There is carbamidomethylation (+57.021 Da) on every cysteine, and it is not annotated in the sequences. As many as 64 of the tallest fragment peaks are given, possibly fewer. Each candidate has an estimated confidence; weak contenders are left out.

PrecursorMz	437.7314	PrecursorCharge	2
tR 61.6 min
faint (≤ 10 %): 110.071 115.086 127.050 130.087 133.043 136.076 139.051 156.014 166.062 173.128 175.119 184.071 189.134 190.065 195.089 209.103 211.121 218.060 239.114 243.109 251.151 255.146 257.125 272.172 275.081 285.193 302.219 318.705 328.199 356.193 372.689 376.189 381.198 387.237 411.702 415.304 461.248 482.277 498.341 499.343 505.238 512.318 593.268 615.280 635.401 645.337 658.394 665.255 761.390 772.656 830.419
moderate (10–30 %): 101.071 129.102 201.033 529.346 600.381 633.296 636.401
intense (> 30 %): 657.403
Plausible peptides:
1. GCGANILR[Methyl] (0.90)
Elemental formula: C35H63N13O11S; Theoretical neutral mass: 873.4491 Da; Intensity explained: 43%; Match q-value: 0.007; Precursor neutral mass: 873.448 Da
Fragment ions:
657.40,y6+
529.35,y4+
600.38,y5+
218.06,b2+
190.07,a2+
302.22,y2+
275.08,b3+
189.13,y1+
243.11,int GAN
285.19,y2-NH3+
415.30,y3+
356.19,int GANI
133.04,imm C(cam)
512.32,y4-NH3+

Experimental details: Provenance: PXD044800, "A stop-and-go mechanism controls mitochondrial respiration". Species of origin: Saccharomyces cerevisiae. Mitochondria solubilised in digitonin for blue-native PAGE slices, or in Laemmli buffer for SDS-PAGE sections; in-gel tryptic digestion; nano-LC C18 reversed phase; Orbitrap Exploris 480, positive mode, data-dependent HCD MS/MS, label-free. Sample conditions: material: mitochondria. The digestion used trypsin. The instrument was Orbitrap Exploris 480.